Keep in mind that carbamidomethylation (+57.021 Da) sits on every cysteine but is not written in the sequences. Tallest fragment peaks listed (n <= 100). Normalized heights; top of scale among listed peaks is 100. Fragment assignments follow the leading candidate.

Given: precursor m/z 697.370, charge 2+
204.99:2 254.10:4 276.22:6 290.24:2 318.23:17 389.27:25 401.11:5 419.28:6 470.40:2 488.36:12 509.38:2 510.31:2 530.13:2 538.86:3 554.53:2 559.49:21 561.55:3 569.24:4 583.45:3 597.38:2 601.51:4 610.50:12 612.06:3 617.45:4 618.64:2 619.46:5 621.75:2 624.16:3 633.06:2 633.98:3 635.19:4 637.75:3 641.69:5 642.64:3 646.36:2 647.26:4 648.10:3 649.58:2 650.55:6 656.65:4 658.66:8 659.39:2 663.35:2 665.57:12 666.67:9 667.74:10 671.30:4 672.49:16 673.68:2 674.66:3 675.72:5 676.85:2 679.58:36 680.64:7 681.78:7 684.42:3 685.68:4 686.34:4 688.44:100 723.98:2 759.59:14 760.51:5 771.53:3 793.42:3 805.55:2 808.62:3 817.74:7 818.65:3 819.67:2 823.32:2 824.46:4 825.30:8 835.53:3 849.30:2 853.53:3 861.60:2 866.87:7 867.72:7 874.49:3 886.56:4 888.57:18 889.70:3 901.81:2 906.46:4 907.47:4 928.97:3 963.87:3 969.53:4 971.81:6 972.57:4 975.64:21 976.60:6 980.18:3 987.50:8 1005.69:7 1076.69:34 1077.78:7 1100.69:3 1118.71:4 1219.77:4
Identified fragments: 688.44 (precursor-18(2+)) | 1076.69 (y10) | 389.27 (y3) | 975.64 (y9) | 559.49 (y5) | 888.57 (y8) | 318.23 (b3) | 672.49 (y6) | 759.59 (y7) | 488.36 (y4) | 987.50 (b10-18) | 1077.78 (y10+i) | 1005.69 (b10) | 976.60 (y9+i) | 419.28 (b4) | 276.22 (y2) | 760.51 (y7+i) | 1118.71 (b11) | 1219.77 (b12) | 906.46 (b9) | 889.70 (y8+i) | 1100.69 (b11-18) | 835.53 (b8) | 673.68 (y6+i) | 470.40 (y4-18) | 290.24 (a3)
First choice: M(ox)GLTSESIAVITR
Confidence in the match: 99%
Other possibilities: none close
Molecular formula: C58H104N16O21S | Calculated mass: 1392.7283 Da | Intensity explained: 51% | Backbone bonds with an ion: 10 of 12 | Protein match: Uncharacterized protein (Tb08.5H5.480, Q57UJ2) | Protein positions: 1275-1287 | Species: Trypanosoma brucei

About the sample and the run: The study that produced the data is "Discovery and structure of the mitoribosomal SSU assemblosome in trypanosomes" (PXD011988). The sample comes from Trypanosoma brucei brucei TREU927. Sample details: strain: TREU927; material: affinity-purified mitoribosomal small subunit assembly intermediate. Proteins were digested with trypsin. Data were collected on LTQ Orbitrap Elite. Expect fragment mass errors of up to 0.5 m/z.